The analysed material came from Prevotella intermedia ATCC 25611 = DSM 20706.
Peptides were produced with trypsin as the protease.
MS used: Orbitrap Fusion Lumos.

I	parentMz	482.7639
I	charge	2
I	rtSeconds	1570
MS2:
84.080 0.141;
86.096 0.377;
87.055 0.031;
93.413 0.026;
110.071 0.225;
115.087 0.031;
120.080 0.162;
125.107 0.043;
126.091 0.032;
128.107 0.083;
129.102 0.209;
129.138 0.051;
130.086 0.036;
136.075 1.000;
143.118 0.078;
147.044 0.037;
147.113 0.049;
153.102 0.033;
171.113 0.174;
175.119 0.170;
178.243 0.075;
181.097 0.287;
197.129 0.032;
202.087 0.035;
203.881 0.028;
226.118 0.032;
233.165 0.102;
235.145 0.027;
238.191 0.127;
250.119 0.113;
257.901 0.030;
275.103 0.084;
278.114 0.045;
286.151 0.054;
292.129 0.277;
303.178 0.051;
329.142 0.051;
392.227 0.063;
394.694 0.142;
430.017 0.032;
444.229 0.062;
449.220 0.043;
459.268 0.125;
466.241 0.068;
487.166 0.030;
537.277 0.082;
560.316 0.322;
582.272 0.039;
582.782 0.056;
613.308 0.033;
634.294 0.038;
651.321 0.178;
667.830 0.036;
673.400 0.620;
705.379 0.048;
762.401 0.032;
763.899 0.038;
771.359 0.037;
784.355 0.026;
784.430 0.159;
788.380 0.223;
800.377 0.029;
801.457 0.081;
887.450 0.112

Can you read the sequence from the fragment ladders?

With m/z 482.7639 and charge 2+, the precursor has a neutral mass of 963.513 Da.

The y-ion series, read from the C-terminus, with a start of 19.018 (water plus a proton):
y1 175.119: +156.101 = R
y2 303.178: +128.059 = Q
y 459.268: +156.090 = maybe R, or G + V; order not shown
y 560.316: +101.048 = T
y 673.400: +113.084 = L/I
y 801.457: +128.057 = Q
From the last y ion to the whole peptide (MH+): 163.06 = Y

From these steps alone: YQLT(156.090 Da)QR. Read L as L or I.

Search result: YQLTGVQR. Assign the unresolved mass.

156.090 = GV (calculated 156.090)
The peptide's calculated mass is 963.514 Da.

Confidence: 0.99
What each peak is: 86.10 is Imm-L/I, 136.08 is Imm-Y, 175.12 is y1, 275.10 is b2-NH3, 286.15 is y2-NH3, 292.13 is b2, 303.18 is y2, 392.23 is y7-H2O²⁺, 459.27 is y4, 560.32 is y5, 673.40 is y6, 784.43 is y7-NH3, 801.46 is y7